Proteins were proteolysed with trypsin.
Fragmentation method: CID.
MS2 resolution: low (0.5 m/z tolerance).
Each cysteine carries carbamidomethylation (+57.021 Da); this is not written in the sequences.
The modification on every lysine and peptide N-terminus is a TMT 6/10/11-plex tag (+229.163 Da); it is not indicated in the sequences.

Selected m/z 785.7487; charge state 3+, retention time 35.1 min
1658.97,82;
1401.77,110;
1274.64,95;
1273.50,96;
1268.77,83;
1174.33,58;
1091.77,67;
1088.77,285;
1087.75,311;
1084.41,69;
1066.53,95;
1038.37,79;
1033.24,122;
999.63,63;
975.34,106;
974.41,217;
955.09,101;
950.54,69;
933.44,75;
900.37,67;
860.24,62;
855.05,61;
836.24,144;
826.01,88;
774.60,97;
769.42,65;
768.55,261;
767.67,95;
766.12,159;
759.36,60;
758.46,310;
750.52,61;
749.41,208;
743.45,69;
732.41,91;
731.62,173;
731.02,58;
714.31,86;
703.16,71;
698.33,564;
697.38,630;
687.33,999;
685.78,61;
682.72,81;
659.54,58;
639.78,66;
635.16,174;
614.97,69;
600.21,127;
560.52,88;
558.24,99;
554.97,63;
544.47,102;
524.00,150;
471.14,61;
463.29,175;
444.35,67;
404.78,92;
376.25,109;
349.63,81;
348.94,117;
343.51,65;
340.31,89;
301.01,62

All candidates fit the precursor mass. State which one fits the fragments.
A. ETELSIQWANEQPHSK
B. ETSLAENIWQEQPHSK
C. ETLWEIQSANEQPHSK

Option B, ETSLAENIWQEQPHSK. The number of matched b and y ions is 8 for A, 15 for B and 9 for C.

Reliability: high
Assignments: 301.01: y3^2+, 376.25: y1, 463.29: y2, 544.47: b8^2+, 600.21: y3, 635.16: y8^2+, 697.38: y4, 731.62: b5, 766.12: b11^2+, 860.24: b6, 974.41: b7, 975.34: b7 isotope, 1087.75: b8, 1268.77: y8, 1273.50: b9, 1274.64: b9 isotope, 1401.77: b10, 1658.97: b12